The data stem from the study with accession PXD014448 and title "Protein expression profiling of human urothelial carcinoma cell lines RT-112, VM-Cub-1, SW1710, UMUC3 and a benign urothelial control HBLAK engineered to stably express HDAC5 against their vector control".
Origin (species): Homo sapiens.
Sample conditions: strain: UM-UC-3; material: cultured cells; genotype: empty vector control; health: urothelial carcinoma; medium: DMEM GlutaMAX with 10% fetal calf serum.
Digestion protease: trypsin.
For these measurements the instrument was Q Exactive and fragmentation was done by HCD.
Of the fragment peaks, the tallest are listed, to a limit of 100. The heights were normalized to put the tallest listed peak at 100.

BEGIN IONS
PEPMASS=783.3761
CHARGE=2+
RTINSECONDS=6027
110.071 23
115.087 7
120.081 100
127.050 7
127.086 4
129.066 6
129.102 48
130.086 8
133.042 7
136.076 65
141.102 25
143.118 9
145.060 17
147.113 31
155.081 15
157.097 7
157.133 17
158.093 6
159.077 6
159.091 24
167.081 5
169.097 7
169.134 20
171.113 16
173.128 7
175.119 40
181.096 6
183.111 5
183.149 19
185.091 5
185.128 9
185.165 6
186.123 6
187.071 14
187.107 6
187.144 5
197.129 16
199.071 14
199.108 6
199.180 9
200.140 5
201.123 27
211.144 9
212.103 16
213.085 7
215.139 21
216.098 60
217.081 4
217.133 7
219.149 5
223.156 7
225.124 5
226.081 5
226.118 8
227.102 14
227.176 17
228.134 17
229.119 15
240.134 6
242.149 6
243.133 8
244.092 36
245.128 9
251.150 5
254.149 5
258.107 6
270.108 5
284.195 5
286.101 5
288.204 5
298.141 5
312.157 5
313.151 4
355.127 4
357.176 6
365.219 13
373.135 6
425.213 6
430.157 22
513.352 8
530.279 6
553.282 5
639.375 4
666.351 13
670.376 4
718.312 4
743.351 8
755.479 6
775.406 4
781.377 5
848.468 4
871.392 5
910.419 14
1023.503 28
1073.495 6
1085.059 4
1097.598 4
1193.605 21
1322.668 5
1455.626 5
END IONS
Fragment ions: {"175.119": "y1 +R", "425.213": "y3 +SY", "553.282": "y4 +Q", "666.351": "y5 +L", "781.377": "y6 +D", "910.419": "y7 +E", "1023.503": "y8 +L", "1193.605": "y10 +GI", "1322.668": "y11 +E", "244.092": "b2 +[Carbamidomethyl]-DA", "373.135": "b3 +E", "430.157": "b4 +G", "158.093": "y1-NH3", "226.081": "b2-H2O", "355.127": "b3-H2O", "145.060": "a1", "216.098": "a2", "258.107": "internal-AEG", "284.195": "internal-GIL", "357.176": "internal-DLQ", "136.076": "immonium Y"}
Candidate sequences:
1. [Carbamidomethyl]-DAEGILEDLQSYR - 0.60
2. D[Carbamidomethyl]AEGILEDLQSYR - 0.05